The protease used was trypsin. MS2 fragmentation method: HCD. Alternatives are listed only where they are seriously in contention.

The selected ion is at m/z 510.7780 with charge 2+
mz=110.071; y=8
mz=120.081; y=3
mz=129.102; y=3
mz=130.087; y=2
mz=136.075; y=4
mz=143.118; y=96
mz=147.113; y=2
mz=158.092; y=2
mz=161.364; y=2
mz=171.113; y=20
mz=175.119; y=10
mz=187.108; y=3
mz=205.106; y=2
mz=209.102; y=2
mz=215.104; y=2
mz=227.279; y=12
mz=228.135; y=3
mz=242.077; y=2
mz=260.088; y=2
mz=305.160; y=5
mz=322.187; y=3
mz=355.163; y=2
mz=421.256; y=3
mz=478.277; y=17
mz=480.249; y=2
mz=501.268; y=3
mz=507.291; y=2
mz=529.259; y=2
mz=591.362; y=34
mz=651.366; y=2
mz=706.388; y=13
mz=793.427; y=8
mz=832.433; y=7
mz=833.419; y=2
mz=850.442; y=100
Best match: AVGSDLGVFR
Match probability: 99%
Formula: C45H73N13O14 | Calculated monoisotopic mass: 1019.5400 Da | Error: +1.4 ppm | Matched intensity: 86% | Neutral mass: 1019.541 Da | Specificity: one end was not made by the enzyme
Peak identities: {"imm(F)": 120.081, "a2": 143.118, "y1-NH3": 158.092, "b2": 171.113, "y1": 175.119, "b3": 228.135, "int(GSD-H2O)": 242.077, "int(GSD)": 260.088, "y2-NH3": 305.160, "y2": 322.187, "y3": 421.256, "y4": 478.277, "y5": 591.362, "y6": 706.388, "y7": 793.427, "y8-H2O": 832.433, "y8-NH3": 833.419, "y8": 850.442}